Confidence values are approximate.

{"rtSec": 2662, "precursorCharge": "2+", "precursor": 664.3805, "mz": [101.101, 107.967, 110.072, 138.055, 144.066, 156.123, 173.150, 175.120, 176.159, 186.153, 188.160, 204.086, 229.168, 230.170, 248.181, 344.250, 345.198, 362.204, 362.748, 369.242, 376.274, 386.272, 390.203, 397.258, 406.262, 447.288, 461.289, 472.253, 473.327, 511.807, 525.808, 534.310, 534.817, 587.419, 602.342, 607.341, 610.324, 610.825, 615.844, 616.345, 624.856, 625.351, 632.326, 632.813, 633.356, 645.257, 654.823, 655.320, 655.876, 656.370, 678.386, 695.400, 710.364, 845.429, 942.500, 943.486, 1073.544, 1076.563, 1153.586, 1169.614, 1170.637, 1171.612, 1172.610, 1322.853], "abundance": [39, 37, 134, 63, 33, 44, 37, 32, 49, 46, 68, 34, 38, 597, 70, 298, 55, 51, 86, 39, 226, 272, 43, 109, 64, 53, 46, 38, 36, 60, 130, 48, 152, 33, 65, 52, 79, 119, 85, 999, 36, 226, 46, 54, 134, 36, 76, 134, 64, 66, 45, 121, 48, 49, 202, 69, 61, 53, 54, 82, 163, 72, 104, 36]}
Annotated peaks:
y(1) +K[+229.1629]	376.27
y(2) +P	473.33
y(3) +C[+57.0215]	633.36
y(5) +PD	845.43
b(1) +[+229.1629]-R	386.27
b(4) +PPD	695.40
whole tag	230.17
First choice: [+229.1629]-RPPDC[+57.0215]PK[+229.1629], probability 98%
Mods: a TMT 6/10/11-plex tag on the N-terminus, carbamidomethylation on C5 and a TMT 6/10/11-plex tag on K7; Monoisotopic mass: 1326.7484 Da; Mass error: -1.5 ppm; Share of listed intensity explained: 22%; Residues the ladder does not order: P3-D4

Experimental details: Material from Canis lupus familiaris was analysed. Sample conditions: material: cerebrospinal fluid. Digested with trypsin. Acquired on Q Exactive Plus.